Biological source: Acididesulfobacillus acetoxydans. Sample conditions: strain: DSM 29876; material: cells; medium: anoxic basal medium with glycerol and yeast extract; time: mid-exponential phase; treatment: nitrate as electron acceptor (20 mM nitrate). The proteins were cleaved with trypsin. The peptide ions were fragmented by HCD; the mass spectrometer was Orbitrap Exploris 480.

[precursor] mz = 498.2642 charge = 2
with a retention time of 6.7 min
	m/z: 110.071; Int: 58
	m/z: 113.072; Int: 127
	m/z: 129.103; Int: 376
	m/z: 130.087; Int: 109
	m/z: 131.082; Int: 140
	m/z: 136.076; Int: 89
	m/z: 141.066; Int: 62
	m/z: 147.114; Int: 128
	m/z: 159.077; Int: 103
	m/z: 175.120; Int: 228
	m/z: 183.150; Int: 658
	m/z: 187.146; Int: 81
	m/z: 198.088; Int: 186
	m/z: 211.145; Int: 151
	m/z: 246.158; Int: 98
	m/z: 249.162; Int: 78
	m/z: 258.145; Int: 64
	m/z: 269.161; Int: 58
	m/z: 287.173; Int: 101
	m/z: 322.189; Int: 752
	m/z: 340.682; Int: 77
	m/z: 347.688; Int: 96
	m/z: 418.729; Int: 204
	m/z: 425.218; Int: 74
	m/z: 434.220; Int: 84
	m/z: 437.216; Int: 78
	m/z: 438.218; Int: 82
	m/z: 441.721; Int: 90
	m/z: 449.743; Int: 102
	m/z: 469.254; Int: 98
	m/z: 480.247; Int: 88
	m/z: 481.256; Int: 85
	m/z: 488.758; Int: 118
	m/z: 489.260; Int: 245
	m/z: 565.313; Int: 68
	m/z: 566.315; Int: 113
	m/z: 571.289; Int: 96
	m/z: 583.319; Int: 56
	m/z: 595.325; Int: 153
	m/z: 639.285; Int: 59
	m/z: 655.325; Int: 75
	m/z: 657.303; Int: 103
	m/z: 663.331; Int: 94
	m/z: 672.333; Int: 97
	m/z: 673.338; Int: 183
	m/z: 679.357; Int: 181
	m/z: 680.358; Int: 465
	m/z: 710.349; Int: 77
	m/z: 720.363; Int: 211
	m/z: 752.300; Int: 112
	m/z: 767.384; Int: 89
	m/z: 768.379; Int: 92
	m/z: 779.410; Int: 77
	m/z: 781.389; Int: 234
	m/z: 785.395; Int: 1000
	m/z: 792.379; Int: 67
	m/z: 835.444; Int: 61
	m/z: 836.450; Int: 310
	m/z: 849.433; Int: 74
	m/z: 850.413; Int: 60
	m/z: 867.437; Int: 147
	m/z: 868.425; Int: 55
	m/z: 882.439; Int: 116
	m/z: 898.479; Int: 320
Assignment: LTADYREK - almost certain
Modified residues: none
Elemental formula: C43H70N12O15
Calculated monoisotopic mass: 994.5084 Da
Intensity explained: 18%
Bond coverage: 5 of 7
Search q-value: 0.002
Protein: NTF2-like domain protein (DEACI_2452, A0A8S0VXC6)
Position in protein: 216-223
Taxon: Acididesulfobacillus acetoxydans
Measured neutral mass: 994.514 Da
Residues the ladder does not order: Y5-E7
Fragment ions: 129.103: y1-H2O, 130.087: y1-NH3, 136.076: Imm-Y, 147.114: y1, 187.146: a2, 258.145: y2-H2O, 441.721: y7++, 489.260: p-H2O++, 595.325: y4, 710.349: y5, 781.389: y6, 882.439: y7